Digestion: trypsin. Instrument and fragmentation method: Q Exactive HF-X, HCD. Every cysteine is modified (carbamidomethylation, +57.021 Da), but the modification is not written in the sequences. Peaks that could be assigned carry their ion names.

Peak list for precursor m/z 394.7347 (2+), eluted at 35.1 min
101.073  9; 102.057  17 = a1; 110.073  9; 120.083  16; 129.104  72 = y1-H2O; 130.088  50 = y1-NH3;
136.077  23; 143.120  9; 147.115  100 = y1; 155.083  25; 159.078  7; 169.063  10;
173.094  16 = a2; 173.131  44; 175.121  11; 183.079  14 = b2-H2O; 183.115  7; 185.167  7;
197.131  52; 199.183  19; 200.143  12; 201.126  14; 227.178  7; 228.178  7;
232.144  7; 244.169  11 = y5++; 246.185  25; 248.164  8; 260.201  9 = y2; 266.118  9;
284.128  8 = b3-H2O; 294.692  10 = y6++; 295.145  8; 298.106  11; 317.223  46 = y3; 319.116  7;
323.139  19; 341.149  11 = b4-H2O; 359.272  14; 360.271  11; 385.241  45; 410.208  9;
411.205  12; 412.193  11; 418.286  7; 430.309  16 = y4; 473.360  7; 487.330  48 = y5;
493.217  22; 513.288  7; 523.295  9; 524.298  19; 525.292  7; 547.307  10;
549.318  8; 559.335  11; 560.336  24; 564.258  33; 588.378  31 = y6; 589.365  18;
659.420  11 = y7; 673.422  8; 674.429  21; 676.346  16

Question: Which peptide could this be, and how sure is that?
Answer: EATGLGLK (99%)

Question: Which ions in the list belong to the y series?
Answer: y1, y2, y3, y4, y5, y6 and y7.

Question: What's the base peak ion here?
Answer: You are looking at y1 at m/z 147.115, which corresponds to the last residue (K), charge 1+.

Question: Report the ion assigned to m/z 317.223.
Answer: Assignment for m/z 317.223: y3, i.e. the last 3 residues (GLK), charge 1+.

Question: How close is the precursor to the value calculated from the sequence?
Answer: The error is +13.8 ppm, given a calculated m/z of 394.7293.